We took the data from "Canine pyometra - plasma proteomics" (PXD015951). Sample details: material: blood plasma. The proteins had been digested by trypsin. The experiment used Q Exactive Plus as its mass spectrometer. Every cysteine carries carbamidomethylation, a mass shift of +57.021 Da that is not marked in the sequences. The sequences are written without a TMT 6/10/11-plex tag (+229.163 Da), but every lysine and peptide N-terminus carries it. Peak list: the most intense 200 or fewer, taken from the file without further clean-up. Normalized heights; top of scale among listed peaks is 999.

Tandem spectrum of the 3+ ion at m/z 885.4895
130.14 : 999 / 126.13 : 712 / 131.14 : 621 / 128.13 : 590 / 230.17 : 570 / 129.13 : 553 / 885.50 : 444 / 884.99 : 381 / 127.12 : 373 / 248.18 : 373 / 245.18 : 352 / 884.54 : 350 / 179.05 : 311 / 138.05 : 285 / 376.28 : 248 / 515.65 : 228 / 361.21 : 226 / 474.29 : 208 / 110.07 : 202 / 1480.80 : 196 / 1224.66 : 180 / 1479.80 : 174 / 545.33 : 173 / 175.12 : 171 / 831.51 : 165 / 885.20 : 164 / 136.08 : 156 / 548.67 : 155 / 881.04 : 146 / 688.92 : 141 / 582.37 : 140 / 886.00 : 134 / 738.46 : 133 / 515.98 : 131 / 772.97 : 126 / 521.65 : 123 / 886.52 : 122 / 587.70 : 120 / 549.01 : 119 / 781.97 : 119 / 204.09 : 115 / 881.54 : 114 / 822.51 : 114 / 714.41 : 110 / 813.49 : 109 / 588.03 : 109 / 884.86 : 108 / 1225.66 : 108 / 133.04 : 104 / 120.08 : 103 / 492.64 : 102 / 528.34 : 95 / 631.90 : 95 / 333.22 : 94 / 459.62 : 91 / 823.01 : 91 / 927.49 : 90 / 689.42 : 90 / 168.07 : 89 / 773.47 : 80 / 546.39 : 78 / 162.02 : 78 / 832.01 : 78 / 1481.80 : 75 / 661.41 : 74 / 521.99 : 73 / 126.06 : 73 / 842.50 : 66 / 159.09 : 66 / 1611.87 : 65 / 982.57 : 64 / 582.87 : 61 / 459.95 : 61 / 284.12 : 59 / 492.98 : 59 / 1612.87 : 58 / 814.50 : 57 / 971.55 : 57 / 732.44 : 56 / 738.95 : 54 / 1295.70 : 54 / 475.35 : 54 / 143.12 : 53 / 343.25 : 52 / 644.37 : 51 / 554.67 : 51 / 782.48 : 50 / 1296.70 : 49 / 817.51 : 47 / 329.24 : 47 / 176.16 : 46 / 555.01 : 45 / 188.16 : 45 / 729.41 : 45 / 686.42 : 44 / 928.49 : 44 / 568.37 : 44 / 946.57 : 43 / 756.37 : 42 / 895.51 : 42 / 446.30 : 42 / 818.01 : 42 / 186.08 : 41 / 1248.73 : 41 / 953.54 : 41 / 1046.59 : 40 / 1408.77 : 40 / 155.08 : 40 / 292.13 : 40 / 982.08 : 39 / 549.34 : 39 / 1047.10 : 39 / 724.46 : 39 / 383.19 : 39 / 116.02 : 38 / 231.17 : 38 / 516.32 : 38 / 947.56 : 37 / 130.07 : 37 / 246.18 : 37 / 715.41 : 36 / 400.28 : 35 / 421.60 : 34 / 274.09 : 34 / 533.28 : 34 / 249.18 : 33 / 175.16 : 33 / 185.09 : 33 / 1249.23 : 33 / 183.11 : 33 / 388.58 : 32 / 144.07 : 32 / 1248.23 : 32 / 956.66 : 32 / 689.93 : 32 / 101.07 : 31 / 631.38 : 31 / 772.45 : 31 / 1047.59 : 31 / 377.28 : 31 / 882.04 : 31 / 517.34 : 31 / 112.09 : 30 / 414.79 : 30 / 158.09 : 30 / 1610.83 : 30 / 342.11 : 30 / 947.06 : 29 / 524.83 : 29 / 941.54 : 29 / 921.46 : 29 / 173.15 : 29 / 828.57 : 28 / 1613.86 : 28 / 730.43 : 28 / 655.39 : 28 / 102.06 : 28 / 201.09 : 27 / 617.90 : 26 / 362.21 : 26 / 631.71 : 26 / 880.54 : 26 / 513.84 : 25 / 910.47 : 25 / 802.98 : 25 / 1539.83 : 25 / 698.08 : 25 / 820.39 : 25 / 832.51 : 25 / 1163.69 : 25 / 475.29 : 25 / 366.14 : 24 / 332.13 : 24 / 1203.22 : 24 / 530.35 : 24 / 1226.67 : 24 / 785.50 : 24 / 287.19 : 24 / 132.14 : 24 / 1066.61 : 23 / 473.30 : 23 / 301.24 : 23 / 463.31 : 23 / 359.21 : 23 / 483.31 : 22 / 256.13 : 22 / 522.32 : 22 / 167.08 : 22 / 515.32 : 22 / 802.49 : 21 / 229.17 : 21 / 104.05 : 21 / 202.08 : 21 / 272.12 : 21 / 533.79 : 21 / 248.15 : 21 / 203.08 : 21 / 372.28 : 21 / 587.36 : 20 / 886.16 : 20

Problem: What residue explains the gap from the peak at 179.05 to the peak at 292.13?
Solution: The interval measures 113.08 and matches leucine or isoleucine (L/I), residue mass 113.08.

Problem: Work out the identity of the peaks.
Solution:
179.05  y1
292.13  y2
343.25  b1
828.57  b4
414.79  b4²⁺
513.84  b6²⁺
582.37  b7²⁺
631.90  b8²⁺
688.92  b9²⁺
738.46  b10²⁺
781.97  b11²⁺
831.51  b12²⁺
881.04  b13²⁺
946.57  b14²⁺
982.08  b15²⁺
772.97  b11-H2O²⁺
822.51  b12-H2O²⁺
272.12  VDG internal
332.13  MAE internal
102.06  imm E
104.05  imm M
110.07  imm H
133.04  imm C(cam)
230.17  intact tag
126.13  tag reporter
127.12  tag reporter
128.13  tag reporter
129.13  tag reporter
130.14  tag reporter
131.14  tag reporter
132.14  tag reporter M+1
231.17  intact tag M+1
582.87  b7²⁺ M+1
689.42  b9²⁺ M+1
689.93  b9²⁺ M+2
773.47  b11-H2O²⁺ M+1
782.48  b11²⁺ M+1
823.01  b12-H2O²⁺ M+1
832.01  b12²⁺ M+1
832.51  b12²⁺ M+2
881.54  b13²⁺ M+1
882.04  b13²⁺ M+2

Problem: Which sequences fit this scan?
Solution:
1. LAGKPTHVNVSVVMAEVDGIC (prob. 98%)

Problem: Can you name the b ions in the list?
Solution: b1, b4, b6, b7, b8, b9, b10, b11, b12, b13, b14 and b15.

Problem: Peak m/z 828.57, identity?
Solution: The ion at m/z 828.57 is b4, corresponding to the first 4 residues (LAGK), charge 1+.